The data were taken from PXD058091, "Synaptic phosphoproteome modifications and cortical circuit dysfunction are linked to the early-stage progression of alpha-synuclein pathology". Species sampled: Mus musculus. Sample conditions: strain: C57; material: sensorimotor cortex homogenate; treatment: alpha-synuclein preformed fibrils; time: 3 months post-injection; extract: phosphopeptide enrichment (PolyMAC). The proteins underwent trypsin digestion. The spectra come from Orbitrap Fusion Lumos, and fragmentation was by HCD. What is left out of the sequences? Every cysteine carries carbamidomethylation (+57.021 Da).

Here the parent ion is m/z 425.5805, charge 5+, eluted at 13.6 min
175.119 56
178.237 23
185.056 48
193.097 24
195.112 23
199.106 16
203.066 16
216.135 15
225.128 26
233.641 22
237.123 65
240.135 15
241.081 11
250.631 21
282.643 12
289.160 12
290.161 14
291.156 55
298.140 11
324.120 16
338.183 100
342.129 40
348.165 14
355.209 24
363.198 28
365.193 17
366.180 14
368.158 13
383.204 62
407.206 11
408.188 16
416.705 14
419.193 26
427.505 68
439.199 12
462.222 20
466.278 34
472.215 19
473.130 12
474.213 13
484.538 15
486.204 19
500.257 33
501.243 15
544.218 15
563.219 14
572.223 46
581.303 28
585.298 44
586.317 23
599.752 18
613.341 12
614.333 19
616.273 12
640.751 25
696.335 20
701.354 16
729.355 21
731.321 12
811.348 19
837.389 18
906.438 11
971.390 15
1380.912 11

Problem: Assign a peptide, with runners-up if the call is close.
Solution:
1. DDDRTAGIHGDCDDDKYR - confident

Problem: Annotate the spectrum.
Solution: 338.183 = y2 | 427.505 = y10+++ | 175.119 = y1 | 291.156 = y4++ | 572.223 = y9++ | 466.278 = y3 | 581.303 = y4 | 225.128 = y3-NH3++ | 640.751 = y10++ | 233.641 = y3++ | 696.335 = y5 | 811.348 = y6 | 486.204 = y7++ | 365.193 = int GIHG | 203.066 = a2 | 971.390 = y7 | 563.219 = y9-H2O++ | 282.643 = y4-NH3++

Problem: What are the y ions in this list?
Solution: y1, y2, y3, y4, y5, y6, y7, y9 and y10.

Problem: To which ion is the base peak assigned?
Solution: The peak at m/z 338.183 is assigned to y2, which represents the last 2 residues (YR), charge 1+.

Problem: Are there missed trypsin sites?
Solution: The enzyme failed to cut after R4 and K16, giving a count of 2.

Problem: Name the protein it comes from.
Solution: Zinc finger protein-like 1 (Zfpl1, Q9DB43), residues 219 to 236 (shared; other genes: 1).